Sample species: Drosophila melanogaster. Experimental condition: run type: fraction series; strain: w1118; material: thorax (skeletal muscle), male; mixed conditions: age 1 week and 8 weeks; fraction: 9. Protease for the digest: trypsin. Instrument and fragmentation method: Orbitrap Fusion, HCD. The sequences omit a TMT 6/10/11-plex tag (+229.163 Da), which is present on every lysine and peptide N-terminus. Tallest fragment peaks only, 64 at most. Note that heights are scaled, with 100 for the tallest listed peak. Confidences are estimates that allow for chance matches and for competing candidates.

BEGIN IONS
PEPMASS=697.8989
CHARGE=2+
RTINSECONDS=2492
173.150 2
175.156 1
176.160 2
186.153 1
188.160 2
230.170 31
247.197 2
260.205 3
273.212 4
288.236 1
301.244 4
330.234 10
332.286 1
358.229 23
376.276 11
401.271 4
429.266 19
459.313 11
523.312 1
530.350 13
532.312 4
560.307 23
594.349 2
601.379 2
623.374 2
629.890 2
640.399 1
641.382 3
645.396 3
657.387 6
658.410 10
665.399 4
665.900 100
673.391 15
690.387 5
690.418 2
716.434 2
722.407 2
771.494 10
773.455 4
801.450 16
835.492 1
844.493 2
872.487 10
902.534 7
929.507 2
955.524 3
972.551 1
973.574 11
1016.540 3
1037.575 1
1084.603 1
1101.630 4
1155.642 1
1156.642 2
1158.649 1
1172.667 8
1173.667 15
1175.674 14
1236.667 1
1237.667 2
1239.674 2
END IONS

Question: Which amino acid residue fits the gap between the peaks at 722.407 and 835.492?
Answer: The residue mass of leucine or isoleucine (L/I) is 113.084, which matches the gap of 113.085.

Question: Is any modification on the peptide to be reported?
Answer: Yes - oxidation on M7.

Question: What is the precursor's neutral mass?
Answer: Result 1393.783 Da; calc: (m/z − 1.00728) × 2.

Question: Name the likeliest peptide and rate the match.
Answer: QAMLQAM[Oxidation]K - very strong, 99%

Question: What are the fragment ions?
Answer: 230.170 (intact tag), 330.234 (a1), 358.229 (b1), 376.276 (y1), 401.271 (a2), 429.266 (b2), 459.313 (y2-CH4SO), 523.312 (y2), 530.350 (y3-CH4SO), 532.312 (a3), 560.307 (b3), 594.349 (y3), 645.396 (a4), 658.410 (y4-CH4SO), 665.900 (p-CH4SO++), 673.391 (b4), 722.407 (y4), 771.494 (y5-CH4SO), 773.455 (a5), 801.450 (b5), 835.492 (y5), 844.493 (a6), 872.487 (b6), 902.534 (y6-CH4SO), 955.524 (b7-CH4SO), 973.574 (y7-CH4SO), 1037.575 (y7)

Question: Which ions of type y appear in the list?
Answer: y1, y2, y3, y4, y5 and y7.